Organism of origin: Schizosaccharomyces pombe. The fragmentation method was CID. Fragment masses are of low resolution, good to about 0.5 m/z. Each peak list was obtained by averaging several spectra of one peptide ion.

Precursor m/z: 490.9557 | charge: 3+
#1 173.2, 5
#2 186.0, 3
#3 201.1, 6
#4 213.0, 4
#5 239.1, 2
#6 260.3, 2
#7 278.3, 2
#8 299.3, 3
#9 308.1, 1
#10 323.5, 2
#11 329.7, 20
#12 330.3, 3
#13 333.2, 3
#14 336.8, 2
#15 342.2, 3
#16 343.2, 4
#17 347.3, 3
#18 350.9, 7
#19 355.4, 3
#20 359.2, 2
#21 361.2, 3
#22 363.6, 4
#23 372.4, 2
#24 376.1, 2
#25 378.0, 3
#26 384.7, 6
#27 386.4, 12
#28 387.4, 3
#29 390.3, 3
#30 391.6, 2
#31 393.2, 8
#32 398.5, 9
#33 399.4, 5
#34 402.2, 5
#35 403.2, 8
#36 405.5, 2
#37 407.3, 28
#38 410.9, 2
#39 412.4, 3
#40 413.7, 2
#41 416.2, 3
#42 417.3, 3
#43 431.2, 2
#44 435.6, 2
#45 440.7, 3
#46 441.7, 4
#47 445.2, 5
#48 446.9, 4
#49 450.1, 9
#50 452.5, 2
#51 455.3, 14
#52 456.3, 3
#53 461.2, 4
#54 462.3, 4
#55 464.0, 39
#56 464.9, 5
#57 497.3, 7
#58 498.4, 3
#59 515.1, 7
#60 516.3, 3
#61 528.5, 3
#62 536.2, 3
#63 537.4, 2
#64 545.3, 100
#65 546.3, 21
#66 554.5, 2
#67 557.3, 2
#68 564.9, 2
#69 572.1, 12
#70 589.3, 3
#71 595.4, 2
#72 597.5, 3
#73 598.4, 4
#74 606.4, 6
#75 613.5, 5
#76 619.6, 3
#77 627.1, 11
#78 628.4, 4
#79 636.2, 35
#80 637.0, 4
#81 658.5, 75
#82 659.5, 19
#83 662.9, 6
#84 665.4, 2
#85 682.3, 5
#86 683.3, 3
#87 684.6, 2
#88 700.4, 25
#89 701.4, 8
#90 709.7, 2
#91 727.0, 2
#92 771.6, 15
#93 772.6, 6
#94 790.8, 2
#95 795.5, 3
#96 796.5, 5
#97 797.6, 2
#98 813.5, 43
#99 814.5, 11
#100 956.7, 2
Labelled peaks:
173.2,a2
201.1,b2
329.7,y6++
359.2,y3
386.4,y7++
398.5,b8-H2O++
407.3,b8++
416.2,b4
450.1,y8++
464.0,b9++
545.3,y5
546.3,y5 isotope
572.1,y11++
627.1,y12-H2O++
636.2,y12++
658.5,y6
659.5,y6 isotope
700.4,b7
701.4,b7 isotope
771.6,y7
772.6,y7 isotope
813.5,b8
814.5,b8 isotope
956.7,y9
Possible identities:
* SLQSVGQIIGEVLK (almost certain)
Modified residues: none
Molecular formula: C65H115N17O21
Theoretical neutral mass: 1469.8453 Da
Protein's organism: Schizosaccharomyces pombe